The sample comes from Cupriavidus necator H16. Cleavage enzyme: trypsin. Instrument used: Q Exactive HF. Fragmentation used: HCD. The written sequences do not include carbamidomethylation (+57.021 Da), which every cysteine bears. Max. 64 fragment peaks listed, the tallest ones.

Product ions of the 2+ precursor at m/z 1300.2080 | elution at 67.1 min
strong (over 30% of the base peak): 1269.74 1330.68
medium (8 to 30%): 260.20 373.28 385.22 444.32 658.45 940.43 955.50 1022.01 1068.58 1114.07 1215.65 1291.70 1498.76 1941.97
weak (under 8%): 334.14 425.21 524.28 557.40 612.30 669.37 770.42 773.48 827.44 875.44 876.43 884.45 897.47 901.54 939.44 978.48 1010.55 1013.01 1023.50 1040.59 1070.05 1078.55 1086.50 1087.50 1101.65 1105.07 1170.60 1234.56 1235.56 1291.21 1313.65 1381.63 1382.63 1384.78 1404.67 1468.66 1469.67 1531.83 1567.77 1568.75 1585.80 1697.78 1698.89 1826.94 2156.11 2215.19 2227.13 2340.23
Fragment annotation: 260.20 y2 +LK | 373.28 y3 +L | 444.32 y4 +A | 557.40 y5 +L | 658.45 y6 +T | 773.48 y7 +D | 901.54 y8 +Q | 1101.65 y10 +SL | 1269.74 y12 +PA | 1531.83 y14 +FD | 2215.19 y22 | 385.22 b3 +RID | 669.37 b6 +GNL | 770.42 b7 +T | 827.44 b8 +G | 884.45 b9 +G | 955.50 b10 +A | 1068.58 b11 +I | 1215.65 b12 +F | 1330.68 b13 +D | 1498.76 b15 +PA | 1585.80 b16 +S | 1698.89 b17 +L | 1826.94 b18 +Q | 1941.97 b19 +D | 1022.01 b20^2 +T | 2156.11 b21 +L | 1078.55 b21^2 | 2227.13 b22 +A | 1114.07 b22^2 | 2340.23 b23 +L | 425.21 b4-NH3 | 1313.65 b13-NH3 | 1013.01 b20-H2O^2 | 1070.05 b21-NH3^2 | 1105.07 b22-H2O^2 | 1291.21 p-H2O^2 | 1291.70 p-NH3^2 | 612.30 internal PASLQD
Assignment: RIDGNLTGGAIFDPASLQDTLALLK, probability 0.99
Modified residues: none
Formula: C115H191N31O37
Monoisotopic mass: 2598.4017 Da
Precursor mass error: -0.1 ppm
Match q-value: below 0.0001
Stretches of unproven order: R1-D3, G4-L6, P14-A15, L24-K25
Probable co-eluting peptide: ADFADSIDANAVHGSDAAETAAVEVSFFFPGM(ox)NVYSR, 3+, precursor 1298.92. Ions: 334.14 b3 | 524.28 y4 | 939.44 y8 | 1086.50 y9